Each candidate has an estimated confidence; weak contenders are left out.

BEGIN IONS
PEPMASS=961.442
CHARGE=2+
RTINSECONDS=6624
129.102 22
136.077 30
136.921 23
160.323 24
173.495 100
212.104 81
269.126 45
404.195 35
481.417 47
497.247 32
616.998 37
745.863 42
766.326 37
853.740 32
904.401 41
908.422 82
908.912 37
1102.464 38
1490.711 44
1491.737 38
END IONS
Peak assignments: [(766.326, "y6"), (1490.711, "y13"), (745.863, "y13++"), (212.104, "b2 +NP"), (269.126, "b3 +G"), (136.077, "imm(Y)")]
First choice: NPGYPQSEGLLGEC[Carboxymethyl]MIR
Probability: 90%
Runners-up: none found
Molecular formula: C81H128N22O28S2 | From protein: Endophilin-A2 (SH3GL1, Q99961) | Location: 83-99 | Observed mass: 1920.869 Da | Residues the ladder does not order: N1-P2, P5-L11, G12-R17

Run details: The specimen is from Homo sapiens. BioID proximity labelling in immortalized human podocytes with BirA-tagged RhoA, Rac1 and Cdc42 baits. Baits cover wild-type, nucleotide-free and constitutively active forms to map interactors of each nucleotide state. The sample: material: immortalized podocytes, streptavidin pulldown; treatment: BioID bait Rac1; genotype: nucleotide-free mutant. Protein cleavage by trypsin. Analysis was carried out on Orbitrap Fusion.